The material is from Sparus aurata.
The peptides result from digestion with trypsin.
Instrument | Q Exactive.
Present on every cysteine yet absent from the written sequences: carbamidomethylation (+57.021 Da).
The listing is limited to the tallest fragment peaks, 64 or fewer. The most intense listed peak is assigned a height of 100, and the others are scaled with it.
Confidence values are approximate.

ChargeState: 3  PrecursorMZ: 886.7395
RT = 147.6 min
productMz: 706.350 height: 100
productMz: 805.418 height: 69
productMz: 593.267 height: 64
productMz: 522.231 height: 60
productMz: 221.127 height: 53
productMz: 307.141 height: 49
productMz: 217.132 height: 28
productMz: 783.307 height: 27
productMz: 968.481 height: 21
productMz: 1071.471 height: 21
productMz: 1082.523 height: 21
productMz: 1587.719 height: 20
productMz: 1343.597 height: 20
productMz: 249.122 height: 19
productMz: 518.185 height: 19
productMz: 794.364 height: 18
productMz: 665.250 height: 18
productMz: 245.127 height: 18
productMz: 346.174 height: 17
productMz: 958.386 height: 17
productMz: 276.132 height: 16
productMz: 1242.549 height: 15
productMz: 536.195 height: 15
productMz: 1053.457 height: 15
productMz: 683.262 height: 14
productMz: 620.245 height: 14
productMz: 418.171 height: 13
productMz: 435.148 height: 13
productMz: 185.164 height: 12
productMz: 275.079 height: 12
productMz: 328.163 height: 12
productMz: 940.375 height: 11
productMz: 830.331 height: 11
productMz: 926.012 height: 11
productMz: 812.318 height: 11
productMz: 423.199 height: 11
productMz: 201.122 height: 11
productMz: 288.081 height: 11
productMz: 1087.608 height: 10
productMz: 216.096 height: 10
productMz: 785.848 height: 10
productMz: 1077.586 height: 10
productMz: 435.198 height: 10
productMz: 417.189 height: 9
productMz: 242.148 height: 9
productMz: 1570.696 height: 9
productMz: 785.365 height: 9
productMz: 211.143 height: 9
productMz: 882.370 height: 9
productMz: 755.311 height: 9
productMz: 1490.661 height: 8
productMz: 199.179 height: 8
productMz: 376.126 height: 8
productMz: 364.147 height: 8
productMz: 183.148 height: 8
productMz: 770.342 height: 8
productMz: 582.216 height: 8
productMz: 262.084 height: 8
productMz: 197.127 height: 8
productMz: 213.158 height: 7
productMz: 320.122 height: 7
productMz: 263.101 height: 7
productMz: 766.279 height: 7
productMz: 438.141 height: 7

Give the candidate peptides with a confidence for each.
1. TFDGDFFQLPFTCNYVLASQCK, secure

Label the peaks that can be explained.
307.141 (y2); 435.198 (y3); 522.231 (y4); 593.267 (y5); 706.350 (y6); 805.418 (y7); 968.481 (y8); 1082.523 (y9); 1242.549 (y10); 1343.597 (y11); 1490.661 (y12); 1587.719 (y13); 794.364 (y13++); 249.122 (b2); 364.147 (b3); 536.195 (b5); 683.262 (b6); 830.331 (b7); 958.386 (b8); 1071.471 (b9); 417.189 (y3-H2O); 418.171 (y3-NH3); 1570.696 (y13-NH3); 785.365 (y13-H2O++); 785.848 (y13-NH3++); 518.185 (b5-H2O); 665.250 (b6-H2O); 812.318 (b7-H2O); 940.375 (b8-H2O); 1053.457 (b9-H2O); 221.127 (a2); 183.148 (internal LP-CO); 185.164 (internal VL-CO); 211.143 (internal LP); 213.158 (internal VL); 216.096 (internal SQ); 217.132 (internal PF-CO); 242.148 (internal QL); 245.127 (internal PF); 262.084 (internal TC); 263.101 (internal FD); 275.079 (internal CN); 276.132 (internal FQ); 288.081 (internal DGD); 320.122 (internal FDG); 328.163 (internal PFT-H2O); 346.174 (internal PFT); 376.126 (internal TCN); 423.199 (internal FFQ); 435.148 (internal FDGD); 438.141 (internal CNY); 620.245 (internal PFTCN); 783.307 (internal PFTCNY)